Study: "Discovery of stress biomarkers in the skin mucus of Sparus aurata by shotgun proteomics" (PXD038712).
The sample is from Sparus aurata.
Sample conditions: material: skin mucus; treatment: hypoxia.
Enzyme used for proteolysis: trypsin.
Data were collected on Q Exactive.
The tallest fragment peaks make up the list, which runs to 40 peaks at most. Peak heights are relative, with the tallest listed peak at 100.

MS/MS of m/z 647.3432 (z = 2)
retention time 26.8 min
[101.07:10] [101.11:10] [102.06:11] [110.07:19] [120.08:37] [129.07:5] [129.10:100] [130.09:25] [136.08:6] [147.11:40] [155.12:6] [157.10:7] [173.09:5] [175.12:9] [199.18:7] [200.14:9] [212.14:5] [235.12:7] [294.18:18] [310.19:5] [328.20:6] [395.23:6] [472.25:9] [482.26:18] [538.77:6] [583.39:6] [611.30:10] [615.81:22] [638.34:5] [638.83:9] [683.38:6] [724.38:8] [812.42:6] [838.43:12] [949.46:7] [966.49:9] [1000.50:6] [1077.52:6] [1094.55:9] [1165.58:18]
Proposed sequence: KAQQNLESTFK 0.99
Molecular formula: C56H92N16O19
Theoretical neutral mass: 1292.6725 Da
Mass error: -0.5 ppm
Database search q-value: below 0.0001
From protein: Thyroid hormone receptor interactor 10 (TRIP10, A0A671U1B1)
Organism: Sparus aurata
Measured neutral mass: 1292.672 Da
Residues whose order the peaks leave open: none
Ion assignments: 101.07 [imm(Q)] | 101.11 [a1] | 102.06 [imm(E)] | 120.08 [imm(F)] | 129.10 [y1-H2O] | 130.09 [y1-NH3] | 147.11 [y1] | 200.14 [b2] | 294.18 [y2] | 310.19 [b3-H2O] | 328.20 [b3] | 395.23 [y3] | 482.26 [y4] | 538.77 [y9-H2O 2+] | 611.30 [y5] | 638.34 [p-H2O 2+] | 638.83 [p-NH3 2+] | 683.38 [b6] | 724.38 [y6] | 812.42 [b7] | 838.43 [y7] | 949.46 [y8-NH3] | 966.49 [y8] | 1000.50 [b9] | 1077.52 [y9-NH3] | 1094.55 [y9] | 1165.58 [y10]